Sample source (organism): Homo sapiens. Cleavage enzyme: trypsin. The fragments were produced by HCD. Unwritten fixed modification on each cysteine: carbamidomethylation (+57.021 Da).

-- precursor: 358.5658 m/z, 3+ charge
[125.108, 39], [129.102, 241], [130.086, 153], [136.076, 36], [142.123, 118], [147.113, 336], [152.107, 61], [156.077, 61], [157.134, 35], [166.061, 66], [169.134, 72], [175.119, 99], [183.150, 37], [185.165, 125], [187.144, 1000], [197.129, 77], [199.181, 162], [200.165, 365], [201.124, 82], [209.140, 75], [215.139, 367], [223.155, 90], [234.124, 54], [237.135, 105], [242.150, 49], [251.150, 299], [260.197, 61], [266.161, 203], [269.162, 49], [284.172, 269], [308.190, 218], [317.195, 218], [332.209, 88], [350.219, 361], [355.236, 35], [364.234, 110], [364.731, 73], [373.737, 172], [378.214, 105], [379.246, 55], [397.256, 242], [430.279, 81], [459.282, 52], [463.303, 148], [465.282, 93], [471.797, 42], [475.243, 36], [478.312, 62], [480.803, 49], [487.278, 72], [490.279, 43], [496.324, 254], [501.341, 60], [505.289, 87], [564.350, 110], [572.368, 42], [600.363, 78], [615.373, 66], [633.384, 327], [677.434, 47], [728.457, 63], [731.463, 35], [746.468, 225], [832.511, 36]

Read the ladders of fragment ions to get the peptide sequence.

From precursor m/z 358.5658 and charge 3+, the neutral mass comes to 1072.676 Da.

Reading from the C-terminal end, the y series starts at water plus a proton (19.018):
y1 147.113: +128.095 = K
y2 284.172: +137.059 = H
y3 397.256: +113.084 = L/I
y4 496.324: +99.068 = V
y5 633.384: +137.060 = H
y6 746.468: +113.084 = L/I
Final y -> MH+: 327.21 = a gap, not read here

b series, read from the N-terminus, starting from a proton (1.007):
b2 215.139: +214.132 = a gap that fits L/I + T (order open)
b? 677.434: +462.295 = a gap, not read here
Last b -> MH+ - H2O (whole peptide): 378.24 = a gap, not read here

The complement of y 746.468 lies 113.08 from b 215.139: L/I

Combined: (214.132 Da)LLHVLHK. These steps give only the mass of each gap. Any L could be I.

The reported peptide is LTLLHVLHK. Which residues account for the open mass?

214.132 = LT (calculated 214.132)
Whole peptide: calculated 1072.676 Da, measured 1072.676.

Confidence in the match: almost certain, 99%
Peak identities: 147.113 is y1+, 284.172 is y2+, 397.256 is y3+, 496.324 is y4+, 633.384 is y5+, 317.195 is y5++, 746.468 is y6+, 373.737 is y6++, 430.279 is y7++, 480.803 is y8++, 215.139 is b2+, 677.434 is b6+, 129.102 is y1-H2O+, 130.086 is y1-NH3+, 266.161 is y2-H2O+, 379.246 is y3-H2O+, 478.312 is y4-H2O+, 471.797 is y8-H2O++, 197.129 is b2-H2O+, 187.144 is a2+, 209.140 is int(HV-CO), 223.155 is int(LH-CO), 237.135 is int(HV), 251.150 is int(LH), 350.219 is int(LHV), 364.234 is int(LLH), 463.303 is int(LLHV), 465.282 is int(TLLH), 487.278 is int(HVLH)